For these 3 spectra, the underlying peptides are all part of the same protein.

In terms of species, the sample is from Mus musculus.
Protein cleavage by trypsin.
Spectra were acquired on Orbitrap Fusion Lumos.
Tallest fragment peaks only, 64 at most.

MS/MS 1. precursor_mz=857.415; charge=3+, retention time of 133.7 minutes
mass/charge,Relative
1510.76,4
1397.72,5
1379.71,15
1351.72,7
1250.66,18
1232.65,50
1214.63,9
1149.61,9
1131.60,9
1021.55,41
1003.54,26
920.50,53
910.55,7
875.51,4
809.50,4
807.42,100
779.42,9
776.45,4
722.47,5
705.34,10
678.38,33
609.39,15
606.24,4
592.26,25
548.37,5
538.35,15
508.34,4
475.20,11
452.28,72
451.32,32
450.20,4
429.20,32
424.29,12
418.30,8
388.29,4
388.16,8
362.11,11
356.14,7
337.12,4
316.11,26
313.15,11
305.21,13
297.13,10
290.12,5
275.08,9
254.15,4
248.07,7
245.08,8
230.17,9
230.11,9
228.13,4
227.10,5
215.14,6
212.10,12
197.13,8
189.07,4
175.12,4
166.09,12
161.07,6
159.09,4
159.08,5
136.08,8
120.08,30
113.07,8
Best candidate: (+304.21)-FPEELTQTFMSC(+57.02)NLITGMF (confidence 99%)
Labelled peaks:
120.08  imm. F
159.08  int(TG)
161.07  int(GM-CO)
166.09  y1
189.07  int(GM)
197.13  int(LT-H2O)
212.10  int(TQ-H2O)
215.14  int(LT)
227.10  int(PE)
228.13  int(NL)
230.11  int(TQ)
248.07  int(SC(+57.02))
275.08  int(C(+57.02)N)
290.12  int(TGM)
297.13  y2
305.21  whole tag
356.14  int(PEE)
362.11  int(SC(+57.02)N)
388.16  int(C(+57.02)NL)
424.29  a1
452.28  b1
475.20  int(SC(+57.02)NL)
678.38  b3
779.42  a4
807.42  b4
920.50  b5
1003.54  b6-H2O
1021.55  b6
1131.60  b7-H2O
1149.61  b7
1232.65  b8-H2O
1250.66  b8
1379.71  b9-H2O
1397.72  b9
1510.76  b10-H2O

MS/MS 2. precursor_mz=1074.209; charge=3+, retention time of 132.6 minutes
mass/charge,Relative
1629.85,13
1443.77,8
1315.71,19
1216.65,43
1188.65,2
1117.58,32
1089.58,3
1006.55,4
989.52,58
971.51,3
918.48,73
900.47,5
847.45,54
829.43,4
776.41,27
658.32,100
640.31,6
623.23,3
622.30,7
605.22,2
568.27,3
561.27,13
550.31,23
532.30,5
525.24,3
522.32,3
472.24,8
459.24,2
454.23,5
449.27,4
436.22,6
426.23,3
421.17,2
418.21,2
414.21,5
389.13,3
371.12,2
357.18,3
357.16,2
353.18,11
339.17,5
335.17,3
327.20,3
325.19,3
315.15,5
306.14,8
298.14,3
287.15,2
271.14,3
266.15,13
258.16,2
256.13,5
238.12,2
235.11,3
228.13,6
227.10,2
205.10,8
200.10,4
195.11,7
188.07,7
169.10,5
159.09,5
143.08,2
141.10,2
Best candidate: (+304.21)-GSTPEAAAQVVQWVSFADSDIVPPASTW (confidence 99%)
Labelled peaks:
141.10  int(PA-CO)
143.08  int(AA)
159.09  imm. W
169.10  int(PA)
195.11  int(PP)
200.10  int(AQ)
205.10  y1
227.10  int(PE)
228.13  int(QV)
235.11  int(SF)
238.12  int(PAS-H2O)
256.13  int(PAS)
266.15  int(PPA)
271.14  int(AAQ)
287.15  int(QW-CO)
298.14  int(PEA)
306.14  y2
315.15  int(QW)
327.20  int(QVV)
353.18  int(PPAS)
357.18  int(PAST)
389.13  int(ADSD)
414.21  int(VQW)
421.17  int(SFAD)
449.27  b2
454.23  int(PPAST)
522.32  a3
532.30  b3-H2O
550.31  b3
561.27  y5
568.27  int(PEAAAQ)
640.31  y6-H2O
658.32  y6
776.41  b5
829.43  b6-H2O
847.45  b6
900.47  b7-H2O
918.48  b7
971.51  b8-H2O
989.52  b8
1089.58  a9
1117.58  b9
1188.65  a10
1216.65  b10
1315.71  b11
1443.77  b12
1629.85  b13

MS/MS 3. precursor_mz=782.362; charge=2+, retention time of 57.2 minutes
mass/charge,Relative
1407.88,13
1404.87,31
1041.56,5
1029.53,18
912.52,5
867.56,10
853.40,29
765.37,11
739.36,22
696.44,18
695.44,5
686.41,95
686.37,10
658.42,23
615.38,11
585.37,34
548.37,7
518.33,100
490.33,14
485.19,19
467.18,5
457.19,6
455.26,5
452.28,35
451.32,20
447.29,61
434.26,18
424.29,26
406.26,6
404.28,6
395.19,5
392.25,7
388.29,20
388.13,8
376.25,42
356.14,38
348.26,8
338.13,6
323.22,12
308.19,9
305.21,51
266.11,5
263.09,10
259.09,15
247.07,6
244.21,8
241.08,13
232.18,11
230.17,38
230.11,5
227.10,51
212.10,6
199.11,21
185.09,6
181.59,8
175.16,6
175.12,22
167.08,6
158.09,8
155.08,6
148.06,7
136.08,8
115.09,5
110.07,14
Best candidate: (+304.21)-AAAPAPEEEMDE (confidence 99%)
Labelled peaks:
148.06  y1
263.09  y2
305.21  whole tag
338.13  int(PEE-H2O)
348.26  a1
356.14  int(PEE)
376.25  b1
388.13  int(EEE)
395.19  int(PAPE)
447.29  b2
485.19  int(PEEE)
490.33  a3
518.33  b3
615.38  b4
658.42  a5
686.41  b5
912.52  b7
1041.56  b8

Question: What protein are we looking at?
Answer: Elongation factor 1-gamma (Eef1g, Q9D8N0).

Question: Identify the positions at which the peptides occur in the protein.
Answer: GSTPEAAAQVVQWVSFADSDIVPPASTW (86-113), AAAPAPEEEMDE (254-265), FPEELTQTFMSCNLITGMF (328-346).

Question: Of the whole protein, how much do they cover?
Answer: Covered residues: 59/437 (14%).